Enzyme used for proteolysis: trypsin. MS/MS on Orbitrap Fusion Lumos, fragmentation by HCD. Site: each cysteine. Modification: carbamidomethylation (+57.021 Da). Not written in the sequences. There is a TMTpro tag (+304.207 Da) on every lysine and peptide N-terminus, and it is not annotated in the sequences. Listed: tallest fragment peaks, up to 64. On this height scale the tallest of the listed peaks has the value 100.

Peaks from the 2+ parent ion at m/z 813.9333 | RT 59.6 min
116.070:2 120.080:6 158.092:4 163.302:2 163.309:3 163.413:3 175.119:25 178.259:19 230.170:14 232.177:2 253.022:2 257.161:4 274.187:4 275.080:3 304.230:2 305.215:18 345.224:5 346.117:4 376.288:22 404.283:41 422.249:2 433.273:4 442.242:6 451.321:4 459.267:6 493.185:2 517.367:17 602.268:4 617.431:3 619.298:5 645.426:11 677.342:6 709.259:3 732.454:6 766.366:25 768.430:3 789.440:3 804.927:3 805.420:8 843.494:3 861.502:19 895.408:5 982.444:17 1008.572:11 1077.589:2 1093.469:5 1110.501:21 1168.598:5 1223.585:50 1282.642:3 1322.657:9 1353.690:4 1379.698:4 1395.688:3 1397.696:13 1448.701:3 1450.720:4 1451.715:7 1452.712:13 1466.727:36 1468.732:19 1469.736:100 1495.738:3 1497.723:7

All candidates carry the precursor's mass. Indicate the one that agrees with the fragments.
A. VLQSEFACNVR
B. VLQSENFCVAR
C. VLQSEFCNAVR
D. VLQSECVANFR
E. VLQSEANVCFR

C
b and y ions with a match: 15 for A, 13 for B, 19 for C, 11 for D and 11 for E.

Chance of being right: 0.99
Fragment annotation:
Imm-F	120.080
y1-NH3+	158.092
y1+	175.119
y2-NH3+	257.161
y2+	274.187
internal CN	275.080
whole tag	305.215
y3+	345.224
internal CNA	346.117
a1+	376.288
b1+	404.283
y4-NH3+	442.242
y4+	459.267
internal FCNA	493.185
b2+	517.367
y5-NH3+	602.268
a3+	617.431
y5+	619.298
b3+	645.426
b4+	732.454
y6+	766.366
prec-H2O++	804.927
prec-NH3++	805.420
b5-H2O+	843.494
b5+	861.502
y7+	895.408
y8+	982.444
b6+	1008.572
y9-NH3+	1093.469
y9+	1110.501
b7+	1168.598
y10+	1223.585
b8+	1282.642
b9+	1353.690